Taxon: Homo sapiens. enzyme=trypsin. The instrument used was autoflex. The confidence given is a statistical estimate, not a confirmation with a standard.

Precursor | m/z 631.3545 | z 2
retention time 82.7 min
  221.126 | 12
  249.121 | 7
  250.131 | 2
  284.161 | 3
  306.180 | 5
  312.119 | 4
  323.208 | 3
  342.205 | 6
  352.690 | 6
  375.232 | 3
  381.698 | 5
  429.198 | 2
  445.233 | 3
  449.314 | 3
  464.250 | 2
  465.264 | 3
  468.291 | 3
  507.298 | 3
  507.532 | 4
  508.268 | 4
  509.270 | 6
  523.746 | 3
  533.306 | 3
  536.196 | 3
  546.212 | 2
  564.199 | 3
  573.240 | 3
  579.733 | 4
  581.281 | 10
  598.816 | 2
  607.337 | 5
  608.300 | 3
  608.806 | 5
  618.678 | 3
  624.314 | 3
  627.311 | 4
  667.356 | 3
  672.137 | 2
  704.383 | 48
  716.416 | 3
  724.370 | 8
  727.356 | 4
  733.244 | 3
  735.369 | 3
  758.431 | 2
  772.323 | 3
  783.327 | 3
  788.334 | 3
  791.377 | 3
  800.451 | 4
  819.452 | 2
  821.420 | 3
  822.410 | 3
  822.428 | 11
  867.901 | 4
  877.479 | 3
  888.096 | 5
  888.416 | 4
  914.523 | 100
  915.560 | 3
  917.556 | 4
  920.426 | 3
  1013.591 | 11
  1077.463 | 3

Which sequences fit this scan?
TFVPIPVWFR - 0.99

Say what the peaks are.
{"y3": 508.268, "y4": 607.337, "y5": 704.383, "y7": 914.523, "y8": 1013.591, "y8²⁺": 507.298, "b2": 249.121, "y6-NH3": 800.451, "a2": 221.126}

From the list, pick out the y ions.
y3, y4, y5, y7 and y8.

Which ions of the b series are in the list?
b2.

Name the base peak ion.
The signal at m/z 914.523 is annotated y7: the last 7 residues (PIPVWFR), charge 1+.